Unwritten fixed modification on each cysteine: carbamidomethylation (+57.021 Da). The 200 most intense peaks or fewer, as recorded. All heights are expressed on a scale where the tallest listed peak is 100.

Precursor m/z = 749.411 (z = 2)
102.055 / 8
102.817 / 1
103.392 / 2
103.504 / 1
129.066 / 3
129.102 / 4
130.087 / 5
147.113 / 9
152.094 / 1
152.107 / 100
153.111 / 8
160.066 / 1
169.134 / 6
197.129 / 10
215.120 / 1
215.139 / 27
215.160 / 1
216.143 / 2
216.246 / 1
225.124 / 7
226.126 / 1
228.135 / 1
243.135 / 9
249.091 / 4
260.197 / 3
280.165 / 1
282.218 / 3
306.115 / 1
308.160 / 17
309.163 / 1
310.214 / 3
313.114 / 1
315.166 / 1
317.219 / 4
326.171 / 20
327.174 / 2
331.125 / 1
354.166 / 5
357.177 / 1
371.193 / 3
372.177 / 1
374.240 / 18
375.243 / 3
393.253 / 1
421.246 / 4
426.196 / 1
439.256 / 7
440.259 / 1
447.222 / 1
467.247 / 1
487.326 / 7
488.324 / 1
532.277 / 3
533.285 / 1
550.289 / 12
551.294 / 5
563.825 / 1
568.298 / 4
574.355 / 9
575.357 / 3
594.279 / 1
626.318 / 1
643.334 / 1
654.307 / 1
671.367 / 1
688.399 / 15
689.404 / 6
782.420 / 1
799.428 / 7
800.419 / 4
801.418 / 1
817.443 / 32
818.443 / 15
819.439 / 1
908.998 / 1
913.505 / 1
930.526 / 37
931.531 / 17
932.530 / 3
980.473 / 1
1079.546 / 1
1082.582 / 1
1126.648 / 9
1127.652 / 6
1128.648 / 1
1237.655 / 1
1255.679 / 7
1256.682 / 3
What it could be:
1) ELEK(+68.03)LENSLGGIK (99%)
Mods: crotonylation on K4
Elemental formula: C66H112N16O23
Calculated monoisotopic mass: 1496.8086 Da
Share of listed intensity explained: 70%
Backbone bonds with an ion: 11 of 12
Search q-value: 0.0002
Protein match: Small ribosomal subunit protein uS2 (rpsB, P0A7V2)
Organism: Escherichia coli
Precursor neutral mass: 1496.807 Da
Fragment assignments: y9 at 930.526 | y8 at 817.443 | a2 at 215.139 | internal EK(+68.03) at 326.171 | y4 at 374.240 | y9 13C at 931.531 | internal EK(+68.03)-H2O at 308.160 | y7 at 688.399 | y8 13C at 818.443 | b4-H2O at 550.289 | b2 at 243.135 | y1 at 147.113 | y6 at 574.355 | y10 at 1126.648 | a1 at 102.055 | b2-H2O at 225.124 | internal LEK(+68.03) at 439.256 | y8-H2O at 799.428 | y5 at 487.326 | y11 at 1255.679 | y7 13C at 689.404 | y10 13C at 1127.652 | y1-NH3 at 130.087 | b3-H2O at 354.166 | b4-H2O 13C at 551.294 | y3 at 317.219 | y8-NH3 at 800.419 | internal LEK(+68.03)-H2O at 421.246 | y1-H2O at 129.102 | b4 at 568.298 | y9 13C2 at 932.530 | y4 13C at 375.243 | y11 13C at 1256.682 | internal K(+68.03)L-CO at 282.218 | y2 at 260.197 | y6 13C at 575.357 | internal K(+68.03)L at 310.214 | a2 13C at 216.143 | internal EK(+68.03) 13C at 327.174 | internal EK(+68.03)-H2O 13C at 309.163 | y7-NH3 at 671.367 | y9-NH3 at 913.505 | y8 13C2 at 819.439 | b3 at 372.177 | y10 13C2 at 1128.648 | internal LGG at 228.135 | internal LEN at 357.177 | y10²⁺ at 563.825 | internal ENS-H2O at 313.114 | internal LEK(+68.03) 13C at 440.259 | y8-NH3 13C at 801.418 | internal NSL at 315.166 | internal ENS at 331.125 | b2-H2O 13C at 226.126

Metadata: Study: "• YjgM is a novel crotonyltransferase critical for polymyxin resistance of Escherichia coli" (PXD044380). This one is from Escherichia coli. Sample details: material: whole-cell protein; genotype: wild type; extract: crotonyl-lysine peptide enrichment. The protein sample was treated with trypsin for digestion. The instrument was Q Exactive, and the fragmentation method was HCD.